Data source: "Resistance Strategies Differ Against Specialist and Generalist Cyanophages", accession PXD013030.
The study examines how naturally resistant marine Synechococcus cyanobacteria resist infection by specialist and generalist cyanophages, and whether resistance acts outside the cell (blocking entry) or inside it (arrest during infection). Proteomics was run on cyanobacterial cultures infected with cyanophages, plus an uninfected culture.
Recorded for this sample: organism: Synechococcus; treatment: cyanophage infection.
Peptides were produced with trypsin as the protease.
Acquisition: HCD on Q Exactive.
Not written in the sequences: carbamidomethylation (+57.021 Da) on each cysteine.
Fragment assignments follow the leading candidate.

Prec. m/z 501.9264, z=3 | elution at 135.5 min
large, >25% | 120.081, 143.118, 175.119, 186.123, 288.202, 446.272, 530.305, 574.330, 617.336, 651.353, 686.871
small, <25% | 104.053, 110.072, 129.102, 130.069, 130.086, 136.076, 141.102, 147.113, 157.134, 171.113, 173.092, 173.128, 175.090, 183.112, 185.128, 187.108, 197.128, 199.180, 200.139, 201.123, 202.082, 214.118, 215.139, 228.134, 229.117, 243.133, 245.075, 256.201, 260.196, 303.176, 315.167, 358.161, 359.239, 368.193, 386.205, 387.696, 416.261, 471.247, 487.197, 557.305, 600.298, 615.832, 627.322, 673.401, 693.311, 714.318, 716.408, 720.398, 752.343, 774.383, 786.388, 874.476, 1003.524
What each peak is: 175.119 (y1); 303.176 (y2); 416.261 (y3); 530.305 (y4); 617.336 (y5); 716.408 (y6); 229.117 (b2); 358.161 (b3); 471.247 (b4); 201.123 (a2); 315.167 (internal-SNL)
Putative peptide: IDELESTVSNLQR (confidence 0.99)
Elemental formula: C62H106N18O25
Matched intensity: 26%
Bonds covered: 9 of 12
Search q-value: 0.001
Neutral mass: 1502.757 Da